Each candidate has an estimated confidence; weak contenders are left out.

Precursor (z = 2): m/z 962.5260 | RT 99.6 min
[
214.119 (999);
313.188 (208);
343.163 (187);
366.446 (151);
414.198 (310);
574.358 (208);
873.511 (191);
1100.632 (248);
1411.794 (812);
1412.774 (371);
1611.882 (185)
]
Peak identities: 574.358 y5; 873.511 y8 +EGL; 1100.632 y10 +NL; 1411.794 y13 +PDV; 1611.882 y15 +EA; 214.119 b2 +VN; 313.188 b3 +V; 343.163 int. NVE; 414.198 int. NVEA
Proposed peptide: VNVEAPDVNLEGLGGK[+72.0211]LK [35%]

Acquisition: In terms of species, the sample is from Homo sapiens. Sample details: strain: HepG2; material: cells; health: hepatoblastoma; genotype: wild type; extract: lysine lactylation peptide enrichment (pan anti-Kla). Peptides were produced with trypsin as the protease. Instrument: Q Exactive HF (fragmentation by HCD).